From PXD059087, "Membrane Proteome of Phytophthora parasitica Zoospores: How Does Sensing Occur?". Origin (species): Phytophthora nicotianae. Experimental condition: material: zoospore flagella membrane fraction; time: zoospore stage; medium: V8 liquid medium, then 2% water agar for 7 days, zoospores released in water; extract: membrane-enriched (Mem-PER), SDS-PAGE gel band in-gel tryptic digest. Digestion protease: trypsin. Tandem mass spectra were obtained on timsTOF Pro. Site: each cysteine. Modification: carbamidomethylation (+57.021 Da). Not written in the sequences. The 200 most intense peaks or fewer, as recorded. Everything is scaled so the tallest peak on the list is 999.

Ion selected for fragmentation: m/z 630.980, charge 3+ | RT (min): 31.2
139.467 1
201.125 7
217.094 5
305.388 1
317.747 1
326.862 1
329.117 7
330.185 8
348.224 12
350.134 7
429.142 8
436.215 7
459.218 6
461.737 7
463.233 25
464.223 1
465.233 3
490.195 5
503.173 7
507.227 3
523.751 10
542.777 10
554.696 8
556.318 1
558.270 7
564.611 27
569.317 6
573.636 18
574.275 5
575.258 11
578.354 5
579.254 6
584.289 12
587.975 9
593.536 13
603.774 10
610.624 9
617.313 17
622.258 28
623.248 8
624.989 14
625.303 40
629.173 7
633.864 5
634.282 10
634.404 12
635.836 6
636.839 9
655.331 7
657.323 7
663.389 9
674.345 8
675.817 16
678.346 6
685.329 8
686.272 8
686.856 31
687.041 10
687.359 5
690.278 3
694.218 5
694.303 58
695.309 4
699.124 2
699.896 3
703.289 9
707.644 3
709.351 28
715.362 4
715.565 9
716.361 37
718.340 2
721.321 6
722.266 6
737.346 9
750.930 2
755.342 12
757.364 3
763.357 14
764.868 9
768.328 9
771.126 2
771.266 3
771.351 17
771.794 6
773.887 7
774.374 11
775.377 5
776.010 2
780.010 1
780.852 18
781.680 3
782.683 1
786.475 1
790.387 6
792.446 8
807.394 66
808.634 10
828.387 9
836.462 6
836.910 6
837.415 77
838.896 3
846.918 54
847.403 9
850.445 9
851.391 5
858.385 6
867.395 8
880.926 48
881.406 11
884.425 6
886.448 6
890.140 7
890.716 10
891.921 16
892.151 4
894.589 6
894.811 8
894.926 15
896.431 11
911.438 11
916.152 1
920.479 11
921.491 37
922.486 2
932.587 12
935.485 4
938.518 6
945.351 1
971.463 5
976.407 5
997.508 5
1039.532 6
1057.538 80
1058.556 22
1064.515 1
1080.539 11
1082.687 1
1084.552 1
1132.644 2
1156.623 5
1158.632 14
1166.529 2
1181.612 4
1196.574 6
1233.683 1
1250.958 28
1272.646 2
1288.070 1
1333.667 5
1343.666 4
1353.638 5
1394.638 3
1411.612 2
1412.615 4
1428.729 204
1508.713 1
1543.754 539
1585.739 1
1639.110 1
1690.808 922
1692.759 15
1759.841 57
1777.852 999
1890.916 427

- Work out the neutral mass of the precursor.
  (m/z − 1.00728) × 3 = 1889.918 Da.

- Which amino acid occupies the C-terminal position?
  Lysine [K].

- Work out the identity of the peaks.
  1777.852: y(16)
1690.808: y(15)
1543.754: y(14)
1428.729: y(13)
1057.538: y(9)
837.415: b(15) 2+
807.394: y(7)
694.303: y(6)
1759.841: y(16)-H2O
880.926: y(16)-NH3 2+
625.303: parent-NH3 3+
624.989: parent-H2O 3+
763.357: b(14)-NH3 2+
575.258: y(5)-H2O
920.479: y(8)
542.777: b(10) 2+
828.387: b(15)-H2O 2+
330.185: b(3)-H2O
201.125: b(2)
350.134: internal-SFD
635.836: y(11) 2+
1039.532: y(9)-H2O
836.910: y(15)-H2O 2+
971.463: b(9)
1156.623: y(10)
695.309: y(6) isotope
1084.552: b(10)
464.223: y(4)

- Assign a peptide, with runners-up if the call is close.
  ISFDGTNVHILTEDMAK
ID confidence: 99%